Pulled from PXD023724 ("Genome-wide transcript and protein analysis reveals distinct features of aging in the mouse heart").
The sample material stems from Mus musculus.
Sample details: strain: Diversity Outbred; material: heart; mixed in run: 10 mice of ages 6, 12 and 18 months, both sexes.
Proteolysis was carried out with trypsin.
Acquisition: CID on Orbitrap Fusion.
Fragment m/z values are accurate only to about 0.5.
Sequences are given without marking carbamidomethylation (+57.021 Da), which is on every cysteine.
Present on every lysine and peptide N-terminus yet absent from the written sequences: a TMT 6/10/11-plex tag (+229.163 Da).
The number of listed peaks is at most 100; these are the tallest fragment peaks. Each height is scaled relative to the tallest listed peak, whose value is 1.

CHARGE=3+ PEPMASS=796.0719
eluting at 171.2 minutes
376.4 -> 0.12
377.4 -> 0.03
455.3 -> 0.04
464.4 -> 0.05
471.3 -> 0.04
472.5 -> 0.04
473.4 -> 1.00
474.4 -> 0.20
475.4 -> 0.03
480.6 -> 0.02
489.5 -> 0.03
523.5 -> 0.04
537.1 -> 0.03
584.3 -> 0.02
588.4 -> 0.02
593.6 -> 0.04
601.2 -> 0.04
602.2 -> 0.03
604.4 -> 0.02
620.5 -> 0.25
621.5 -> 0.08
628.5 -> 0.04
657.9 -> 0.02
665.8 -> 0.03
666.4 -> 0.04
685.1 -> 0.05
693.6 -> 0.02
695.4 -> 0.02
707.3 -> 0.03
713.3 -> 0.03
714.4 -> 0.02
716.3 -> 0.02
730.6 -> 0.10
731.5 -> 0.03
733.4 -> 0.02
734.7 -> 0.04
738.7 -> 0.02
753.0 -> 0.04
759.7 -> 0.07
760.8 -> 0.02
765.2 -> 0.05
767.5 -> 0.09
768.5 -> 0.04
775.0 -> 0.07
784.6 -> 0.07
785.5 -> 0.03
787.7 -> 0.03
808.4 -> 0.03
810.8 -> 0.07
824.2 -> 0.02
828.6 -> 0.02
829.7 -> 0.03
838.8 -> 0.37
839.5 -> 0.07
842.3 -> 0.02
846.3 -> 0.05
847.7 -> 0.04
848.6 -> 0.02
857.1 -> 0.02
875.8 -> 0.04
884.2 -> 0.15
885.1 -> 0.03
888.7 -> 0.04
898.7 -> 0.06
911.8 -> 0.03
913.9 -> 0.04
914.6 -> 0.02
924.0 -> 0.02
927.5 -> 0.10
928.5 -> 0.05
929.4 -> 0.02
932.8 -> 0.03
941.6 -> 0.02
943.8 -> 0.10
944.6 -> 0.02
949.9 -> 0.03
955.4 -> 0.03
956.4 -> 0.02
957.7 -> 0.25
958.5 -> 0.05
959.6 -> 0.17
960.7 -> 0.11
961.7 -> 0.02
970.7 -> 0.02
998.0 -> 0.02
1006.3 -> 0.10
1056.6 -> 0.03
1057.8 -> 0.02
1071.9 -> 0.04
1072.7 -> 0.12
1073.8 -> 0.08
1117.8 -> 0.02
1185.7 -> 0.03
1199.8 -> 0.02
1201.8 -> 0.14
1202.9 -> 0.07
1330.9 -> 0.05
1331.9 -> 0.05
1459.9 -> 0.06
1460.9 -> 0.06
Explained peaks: 376.4 y1; 473.4 y2; 620.5 y3; 767.5 y4; 927.5 y5; 1056.6 y6; 1185.7 y7; 657.9 y8++; 628.5 b4; 959.6 b7; 1072.7 b8; 1201.8 b9; 1330.9 b10; 1459.9 b11; 730.6 b11++; 884.2 b13++; 957.7 b14++; 1006.3 b15++; 941.6 b7-H2O; 377.4 y1 13C; 474.4 y2 13C; 621.5 y3 13C; 768.5 y4 13C; 928.5 y5 13C; 960.7 b7 13C; 1073.8 b8 13C; 1202.9 b9 13C; 1331.9 b10 13C; 1460.9 b11 13C
Best match: PMGIMSILEEECM[Oxidation]FPK (prob. 90%)
Mass error: +3.4 ppm
Explained intensity: 57%
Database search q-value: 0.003
Order not fixed by the main ion series: P1-I4, M5-I7